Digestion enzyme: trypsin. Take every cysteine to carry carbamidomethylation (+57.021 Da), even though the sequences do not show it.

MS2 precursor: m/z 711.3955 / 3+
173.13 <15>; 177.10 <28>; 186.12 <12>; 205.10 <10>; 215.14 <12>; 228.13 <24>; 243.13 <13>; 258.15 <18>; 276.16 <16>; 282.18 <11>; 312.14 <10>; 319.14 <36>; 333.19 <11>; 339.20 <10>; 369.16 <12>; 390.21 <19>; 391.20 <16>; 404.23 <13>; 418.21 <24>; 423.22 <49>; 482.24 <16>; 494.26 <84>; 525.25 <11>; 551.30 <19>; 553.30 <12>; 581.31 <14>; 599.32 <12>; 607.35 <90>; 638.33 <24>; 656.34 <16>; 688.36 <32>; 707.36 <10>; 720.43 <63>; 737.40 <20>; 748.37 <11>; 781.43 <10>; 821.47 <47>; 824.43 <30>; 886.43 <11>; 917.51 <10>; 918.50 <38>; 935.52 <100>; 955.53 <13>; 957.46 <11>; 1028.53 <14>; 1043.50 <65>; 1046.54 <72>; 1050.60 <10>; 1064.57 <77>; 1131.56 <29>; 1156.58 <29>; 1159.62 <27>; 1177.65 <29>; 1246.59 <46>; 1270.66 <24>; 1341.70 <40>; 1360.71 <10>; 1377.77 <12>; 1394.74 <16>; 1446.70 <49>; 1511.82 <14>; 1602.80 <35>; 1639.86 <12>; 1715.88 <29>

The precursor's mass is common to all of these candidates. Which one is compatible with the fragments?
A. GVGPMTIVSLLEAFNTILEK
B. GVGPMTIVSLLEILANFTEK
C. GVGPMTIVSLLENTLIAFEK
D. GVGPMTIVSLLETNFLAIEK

Option C.

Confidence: 99%
Fragment assignments:
a3	186.12
internal-TI	215.14
internal-LE	243.13
y2-H2O	258.15
y2	276.16
y3	423.22
y4	494.26
b6-H2O	525.25
y5	607.35
b7-H2O	638.33
b7	656.34
y6	720.43
b8-H2O	737.40
y7	821.47
b9-H2O	824.43
y8-H2O	917.51
y8-NH3	918.50
y8	935.52
b10	955.53
y9-H2O	1046.54
b11-H2O	1050.60
y9	1064.57
y10	1177.65
y12	1377.77
b14-H2O	1394.74
Likely co-fragmented peptide: GFNVIGVSIDSEQVHFAWK (3+), giving b2 205.10, b3 319.14, y2 333.19, y3 404.23, b4 418.21, y4 551.30, y5 688.36, y9 1131.56, y10 1246.59, y12 1446.70, y14 1602.80, y15 1715.88